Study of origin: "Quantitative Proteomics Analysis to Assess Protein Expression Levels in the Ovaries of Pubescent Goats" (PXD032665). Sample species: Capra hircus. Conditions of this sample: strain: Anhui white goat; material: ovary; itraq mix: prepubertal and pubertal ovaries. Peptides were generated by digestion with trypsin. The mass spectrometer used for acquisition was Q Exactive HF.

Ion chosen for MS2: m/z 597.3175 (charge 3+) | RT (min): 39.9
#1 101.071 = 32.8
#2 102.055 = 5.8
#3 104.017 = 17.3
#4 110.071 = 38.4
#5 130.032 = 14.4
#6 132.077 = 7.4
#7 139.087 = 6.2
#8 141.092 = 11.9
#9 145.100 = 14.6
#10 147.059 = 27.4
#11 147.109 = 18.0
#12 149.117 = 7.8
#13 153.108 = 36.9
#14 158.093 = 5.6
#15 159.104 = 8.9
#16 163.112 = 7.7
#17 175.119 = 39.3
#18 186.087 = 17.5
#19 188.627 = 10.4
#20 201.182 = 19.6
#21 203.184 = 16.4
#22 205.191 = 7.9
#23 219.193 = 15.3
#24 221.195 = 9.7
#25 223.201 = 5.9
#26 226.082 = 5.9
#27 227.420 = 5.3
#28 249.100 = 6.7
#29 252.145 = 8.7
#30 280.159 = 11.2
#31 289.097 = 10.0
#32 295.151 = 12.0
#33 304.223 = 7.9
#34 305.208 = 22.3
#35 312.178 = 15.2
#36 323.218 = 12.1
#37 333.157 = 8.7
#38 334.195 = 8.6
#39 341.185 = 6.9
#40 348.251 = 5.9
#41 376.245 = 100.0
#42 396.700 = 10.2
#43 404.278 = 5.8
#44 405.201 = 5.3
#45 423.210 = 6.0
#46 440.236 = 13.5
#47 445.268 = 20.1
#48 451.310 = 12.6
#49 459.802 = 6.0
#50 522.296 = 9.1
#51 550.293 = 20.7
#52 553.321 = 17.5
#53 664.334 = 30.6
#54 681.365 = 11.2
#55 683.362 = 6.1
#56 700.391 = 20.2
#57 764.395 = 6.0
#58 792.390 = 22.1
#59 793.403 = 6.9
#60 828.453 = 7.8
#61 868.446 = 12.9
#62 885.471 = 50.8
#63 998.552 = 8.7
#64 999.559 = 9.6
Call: [iTRAQ8plex]-AC[Propionamide]NQLGQFLQHR, 90%
Mods: an iTRAQ 8-plex tag on the N-terminus and propionamide on C2
Monoisotopic mass: 1788.9360 Da
Matched intensity: 54%
Cleavages seen: 11 of 11
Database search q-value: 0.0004
Peak annotations: 175.119 = y1 | 312.178 = y2 | 440.236 = y3 | 553.321 = y4 | 700.391 = y5 | 828.453 = y6 | 885.471 = y7 | 998.552 = y8 | 376.245 = b1 | 550.293 = b2 | 664.334 = b3 | 792.390 = b4 | 158.093 = y1-NH3 | 295.151 = y2-NH3 | 423.210 = y3-NH3 | 683.362 = y5-NH3 | 868.446 = y7-NH3 | 348.251 = a1 | 522.296 = a2 | 186.087 = int. GQ | 289.097 = int. C[Propionamide]N | 333.157 = int. GQF | 101.071 = Imm-Q | 110.071 = Imm-H | 999.559 = y8 M+1